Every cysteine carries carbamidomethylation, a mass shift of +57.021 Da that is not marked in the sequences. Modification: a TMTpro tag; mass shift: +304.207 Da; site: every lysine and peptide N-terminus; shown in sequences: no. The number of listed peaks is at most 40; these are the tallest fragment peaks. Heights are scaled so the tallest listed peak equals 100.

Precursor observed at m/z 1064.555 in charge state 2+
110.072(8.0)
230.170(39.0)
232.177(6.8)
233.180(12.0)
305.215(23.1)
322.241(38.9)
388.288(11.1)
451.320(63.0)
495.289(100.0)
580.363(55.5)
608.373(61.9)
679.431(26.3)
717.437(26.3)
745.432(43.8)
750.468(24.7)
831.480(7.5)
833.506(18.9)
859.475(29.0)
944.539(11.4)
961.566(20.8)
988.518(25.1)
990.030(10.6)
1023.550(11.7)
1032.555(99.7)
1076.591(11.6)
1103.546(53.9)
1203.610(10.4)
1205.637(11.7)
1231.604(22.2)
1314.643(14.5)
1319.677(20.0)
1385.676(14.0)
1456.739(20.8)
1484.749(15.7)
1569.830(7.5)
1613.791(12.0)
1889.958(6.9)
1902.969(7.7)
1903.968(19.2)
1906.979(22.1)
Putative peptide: W(+3.99)LHNEDQM(+15.99)AVEK
Confidence: high, 90%
Could also be: none
Formula: C80[13C]14H148N20[15N]4O29S | Share of listed intensity explained: 81% | Backbone bonds with an ion: 11 of 11 | Source protein: Transaldolase (TALDO1, P37837) | Position in protein: 296-307 | Measured neutral mass: 2127.095 Da | Stretches of unproven order: none
Assigned peaks:
451.32	y1+
580.36	y2+
679.43	y3+
750.47	y4+
495.29	b1+
608.37	b2+
745.43	b3+
859.48	b4+
988.52	b5+
1103.55	b6+
1231.60	b7+
833.51	y5-CH4SO+
961.57	y6-CH4SO+
1076.59	y7-CH4SO+
1205.64	y8-CH4SO+
1319.68	y9-CH4SO+
1456.74	y10-CH4SO+
1569.83	y11-CH4SO+
1314.64	b8-CH4SO+
1385.68	b9-CH4SO+
1484.75	b10-CH4SO+
1613.79	b11-CH4SO+
717.44	a3+
831.48	a4+
1203.61	a7+
1032.56	p-CH4SO++
110.07	immonium H
305.22	cleaved tag

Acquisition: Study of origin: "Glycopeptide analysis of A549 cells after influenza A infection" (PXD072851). Conditions of this sample: organism: Homo sapiens; influenza A virus; strain: A549; material: cells; fraction: F13. Proteins were cut into peptides with trypsin. Dissociation method: HCD.